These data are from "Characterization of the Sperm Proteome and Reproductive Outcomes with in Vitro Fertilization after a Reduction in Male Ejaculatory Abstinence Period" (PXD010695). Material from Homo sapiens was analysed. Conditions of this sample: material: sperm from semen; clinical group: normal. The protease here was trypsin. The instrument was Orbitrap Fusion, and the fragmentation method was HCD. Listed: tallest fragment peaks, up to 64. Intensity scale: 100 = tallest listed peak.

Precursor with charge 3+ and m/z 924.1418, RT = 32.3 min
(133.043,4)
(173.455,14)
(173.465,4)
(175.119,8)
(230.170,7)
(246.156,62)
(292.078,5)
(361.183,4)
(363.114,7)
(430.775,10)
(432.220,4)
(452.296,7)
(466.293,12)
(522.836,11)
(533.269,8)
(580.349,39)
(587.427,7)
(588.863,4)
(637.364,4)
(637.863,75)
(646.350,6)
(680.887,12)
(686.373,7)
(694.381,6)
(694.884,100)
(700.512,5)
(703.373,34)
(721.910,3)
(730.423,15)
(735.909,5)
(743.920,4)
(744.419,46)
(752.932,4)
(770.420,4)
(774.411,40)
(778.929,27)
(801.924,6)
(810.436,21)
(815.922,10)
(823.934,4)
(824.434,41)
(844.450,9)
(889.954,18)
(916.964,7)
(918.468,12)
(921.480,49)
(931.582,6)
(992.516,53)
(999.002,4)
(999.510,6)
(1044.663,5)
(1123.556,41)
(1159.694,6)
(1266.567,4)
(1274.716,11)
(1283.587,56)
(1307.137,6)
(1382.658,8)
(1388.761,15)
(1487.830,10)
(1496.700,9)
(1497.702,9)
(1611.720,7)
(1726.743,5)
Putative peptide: (+229.16)-K(+229.16)IC(+57.02)ALDDNVC(+57.02)MAFAGLTADAR [0.99]
Elemental formula: C112[13C]8H198N30[15N]2O36S3 | Explained intensity: 85% | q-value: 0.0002 | Protein's organism: Homo sapiens | Measured neutral mass: 2769.404 Da
Assigned peaks:
  133.04 C(cam) immonium
  175.12 y1
  230.17 cleaved tag
  246.16 y2
  292.08 internal-C(+57.02)M
  361.18 y3
  363.11 internal-C(+57.02)MA
  430.78 b3^2
  432.22 y4
  466.29 b4^2
  522.84 b5^2
  533.27 y5
  580.35 b6^2
  587.43 b1
  637.86 b7^2
  646.35 y6
  686.37 b8-NH3^2
  694.88 b8^2
  700.51 b2
  703.37 y7
  735.91 b9-NH3^2
  744.42 b9^2
  774.41 y8
  815.92 b10-NH3^2
  824.43 b10^2
  889.95 b11^2
  916.96 b12-NH3^2
  918.47 precursor-NH3^3
  921.48 y9
  931.58 b4
  992.52 y10
  999.00 b13^2
  999.51 b13^2 13C
  1044.66 b5
  1123.56 y11
  1159.69 b6
  1266.57 y12-NH3
  1274.72 b7
  1283.59 y12
  1382.66 y13
  1388.76 b8
  1487.83 b9
  1496.70 y14
  1497.70 y14 13C
  1611.72 y15
  1726.74 y16